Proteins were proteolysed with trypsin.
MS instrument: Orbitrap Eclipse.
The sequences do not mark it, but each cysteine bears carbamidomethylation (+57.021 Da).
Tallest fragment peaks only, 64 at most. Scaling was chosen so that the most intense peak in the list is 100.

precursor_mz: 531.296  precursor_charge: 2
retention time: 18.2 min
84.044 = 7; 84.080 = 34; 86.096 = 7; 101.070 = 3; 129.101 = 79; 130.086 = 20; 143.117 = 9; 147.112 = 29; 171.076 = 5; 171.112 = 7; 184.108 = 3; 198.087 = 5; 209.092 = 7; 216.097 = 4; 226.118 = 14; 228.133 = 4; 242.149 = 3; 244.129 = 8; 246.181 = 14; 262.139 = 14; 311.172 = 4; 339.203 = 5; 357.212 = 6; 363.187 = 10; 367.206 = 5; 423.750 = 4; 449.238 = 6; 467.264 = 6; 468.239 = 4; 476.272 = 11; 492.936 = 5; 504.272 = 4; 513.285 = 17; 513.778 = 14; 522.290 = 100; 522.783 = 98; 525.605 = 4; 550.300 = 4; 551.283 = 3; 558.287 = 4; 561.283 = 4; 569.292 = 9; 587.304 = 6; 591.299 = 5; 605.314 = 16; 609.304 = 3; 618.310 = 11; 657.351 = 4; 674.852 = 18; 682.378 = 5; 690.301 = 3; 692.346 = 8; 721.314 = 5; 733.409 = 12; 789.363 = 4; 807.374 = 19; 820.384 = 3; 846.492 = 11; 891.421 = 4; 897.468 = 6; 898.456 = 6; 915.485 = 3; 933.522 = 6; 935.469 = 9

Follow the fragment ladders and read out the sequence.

The precursor m/z of 531.296 at charge 2+ translates to a neutral mass of 1060.577 Da.

y ladder as read from the C-terminus, with water plus a proton (19.018) as the base:
y1 147.112: +128.094 = K
y2 262.139: +115.027 = D
y3 363.187: +101.048 = T
y4 476.272: +113.085 = L/I
y5 605.314: +129.042 = E
y6 733.409: +128.095 = K
y7 846.492: +113.083 = L/I
y8 933.522: +87.030 = S
End of the y ladder to MH+: 128.06 = Q

Reading from the N-terminal end, the b series starts at a proton (1.007):
b2 216.097: +215.090 = a gap, perhaps N + T, or Q + S
b 915.485: +699.388 = a stretch that the mass alone does not identify
End of the b ladder to MH+ - H2O: 128.09 = K

The matching sequence is QSLKELTDK, which has a calculated mass of 1060.576 Da. Note that the steps do not separate L from I.

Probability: 99%
Fragment annotation: 522.290 [precursor-H2O^2+] | 522.783 [precursor-NH3^2+] | 129.101 [y1-H2O] | 84.080 [K-NH3 immonium] | 147.112 [y1] | 130.086 [y1-NH3] | 605.314 [y5] | 262.139 [y2] | 733.409 [y6] | 846.492 [y7] | 476.272 [y4] | 363.187 [y3] | 569.292 [b5-NH3] | 244.129 [y2-H2O] | 84.044 [E-H2O immonium] | 86.096 [L/I immonium] | 587.304 [y5-H2O] | 933.522 [y8] | 898.456 [b8-NH3] | 467.264 [y8^2+] | 897.468 [b8-H2O] | 449.238 [b8-H2O^2+] | 682.378 [b6-NH3] | 367.206 [y6^2+] | 198.087 [b2-H2O] | 216.097 [b2] | 423.750 [y7^2+] | 311.172 [b3-H2O] | 915.485 [b8] | 101.070 [a1]